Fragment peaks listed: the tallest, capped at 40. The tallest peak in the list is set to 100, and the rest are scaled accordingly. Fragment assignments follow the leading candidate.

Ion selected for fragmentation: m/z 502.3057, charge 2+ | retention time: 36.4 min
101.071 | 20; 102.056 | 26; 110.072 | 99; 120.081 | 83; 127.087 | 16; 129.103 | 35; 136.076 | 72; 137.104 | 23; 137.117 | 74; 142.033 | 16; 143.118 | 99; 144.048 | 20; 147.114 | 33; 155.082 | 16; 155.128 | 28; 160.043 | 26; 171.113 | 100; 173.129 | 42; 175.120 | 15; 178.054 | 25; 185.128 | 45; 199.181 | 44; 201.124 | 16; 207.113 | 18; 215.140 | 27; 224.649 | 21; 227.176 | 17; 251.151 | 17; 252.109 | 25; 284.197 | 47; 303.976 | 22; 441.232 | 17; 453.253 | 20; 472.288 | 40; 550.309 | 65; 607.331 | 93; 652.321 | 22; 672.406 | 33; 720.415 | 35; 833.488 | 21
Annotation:
m/z 137.117: y1-H2O
m/z 143.118: a2
m/z 155.128: y1
m/z 171.113: b2
m/z 284.197: b3
m/z 453.253: y5
m/z 550.309: y6
m/z 607.331: y7
m/z 720.415: y8
m/z 833.488: y9
Putative peptide: AVILGPPGSGK[Label:13C(6)15N(2)]
Conf.: near certain, 99%
Lower-ranked matches: nothing close
Modifications: a heavy SILAC label on K11
Molecular formula: C39[13C]6H78N10[15N]2O13
Monoisotopic mass: 1002.5953 Da
Matched intensity: 39%
Stretches of unproven order: A1-V2, P7-G10

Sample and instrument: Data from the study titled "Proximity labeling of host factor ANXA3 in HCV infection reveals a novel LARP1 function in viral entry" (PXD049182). Experimental condition: organism: Homo sapiens; hepatitis C virus; strain: Huh7.5; material: cell lysate streptavidin pull-down; extract: biotinylated proteins, streptavidin enrichment, in-gel trypsin digest. The proteins had been digested by trypsin. Data were collected with HCD fragmentation on Q Exactive.